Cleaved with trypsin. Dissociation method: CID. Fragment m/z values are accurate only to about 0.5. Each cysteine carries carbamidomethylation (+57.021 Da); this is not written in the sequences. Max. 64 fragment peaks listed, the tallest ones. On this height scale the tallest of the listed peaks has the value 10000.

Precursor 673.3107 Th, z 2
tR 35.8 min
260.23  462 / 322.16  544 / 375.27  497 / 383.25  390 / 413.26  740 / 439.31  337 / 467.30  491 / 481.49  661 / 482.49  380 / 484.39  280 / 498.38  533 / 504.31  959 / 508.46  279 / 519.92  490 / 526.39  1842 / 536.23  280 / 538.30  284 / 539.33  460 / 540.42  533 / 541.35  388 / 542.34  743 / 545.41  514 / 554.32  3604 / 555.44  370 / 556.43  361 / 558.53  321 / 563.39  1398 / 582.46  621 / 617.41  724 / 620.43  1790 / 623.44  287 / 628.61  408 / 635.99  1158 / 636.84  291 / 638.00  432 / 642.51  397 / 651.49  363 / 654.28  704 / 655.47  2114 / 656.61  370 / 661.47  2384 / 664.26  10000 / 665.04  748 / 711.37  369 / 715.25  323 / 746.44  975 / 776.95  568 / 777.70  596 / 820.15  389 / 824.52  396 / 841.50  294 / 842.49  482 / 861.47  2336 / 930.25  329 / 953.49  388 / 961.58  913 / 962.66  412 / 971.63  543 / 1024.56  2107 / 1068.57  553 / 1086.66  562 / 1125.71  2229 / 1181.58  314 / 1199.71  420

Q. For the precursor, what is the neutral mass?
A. 1344.607 Da, found by subtracting 1.00728 from the m/z and multiplying the difference by 2.

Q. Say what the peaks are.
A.
| m/z | ion |
|---|---|
| 260.23 | y2 +LK |
| 375.27 | y3 +D |
| 504.31 | y4 +E |
| 617.41 | y5 +I |
| 746.44 | y6 +E |
| 861.47 | y7 +D |
| 1024.56 | y8 +Y |
| 1125.71 | y9 +T |
| 563.39 | y9++ |
| 322.16 | b3 +GYT |
| 842.49 | b7 |
| 1199.71 | b10 +EDL |
| 554.32 | y9-H2O++ |
| 635.99 | y10-H2O++ |
| 467.30 | b4-H2O |
| 711.37 | b6-H2O |
| 953.49 | b8-H2O |
| 1181.58 | b10-H2O |
| 664.26 | p-H2O++ |

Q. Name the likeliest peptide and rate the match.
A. GYTYDEIEDLK
Confidence: confident, 99%

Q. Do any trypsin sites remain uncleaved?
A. Zero.